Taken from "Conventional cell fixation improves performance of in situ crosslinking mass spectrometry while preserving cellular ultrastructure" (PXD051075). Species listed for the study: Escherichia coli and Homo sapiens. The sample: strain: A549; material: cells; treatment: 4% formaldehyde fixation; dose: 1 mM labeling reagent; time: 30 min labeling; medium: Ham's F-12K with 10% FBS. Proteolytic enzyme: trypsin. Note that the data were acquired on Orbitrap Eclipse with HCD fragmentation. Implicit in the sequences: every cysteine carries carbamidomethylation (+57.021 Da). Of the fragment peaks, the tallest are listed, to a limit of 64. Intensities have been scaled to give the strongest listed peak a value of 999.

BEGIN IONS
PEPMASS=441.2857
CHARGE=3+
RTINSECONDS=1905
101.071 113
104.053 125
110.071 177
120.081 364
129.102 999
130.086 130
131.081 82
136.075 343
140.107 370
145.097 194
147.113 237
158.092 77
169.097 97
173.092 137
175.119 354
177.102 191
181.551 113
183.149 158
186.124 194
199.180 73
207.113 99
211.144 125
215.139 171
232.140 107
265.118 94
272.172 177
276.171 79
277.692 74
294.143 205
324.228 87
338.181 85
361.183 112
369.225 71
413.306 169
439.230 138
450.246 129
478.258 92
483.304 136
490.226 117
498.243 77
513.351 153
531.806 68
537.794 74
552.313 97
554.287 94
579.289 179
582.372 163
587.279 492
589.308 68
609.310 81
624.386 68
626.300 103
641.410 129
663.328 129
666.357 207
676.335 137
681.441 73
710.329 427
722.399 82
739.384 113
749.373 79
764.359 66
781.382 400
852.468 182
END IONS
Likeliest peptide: RAK[+56.0262]AVVQLKPR
Probability correct: 0.40
Other contenders: none of these - 0.60
Observed mass: 1320.835 Da
Marked peaks:
ion	m/z
y1	175.12
y2	272.17
b5	582.37
y4	513.35
b4	483.30
y5	641.41
immonium Q	101.07
y1-NH3	158.09
b6	681.44
y5-NH3	624.39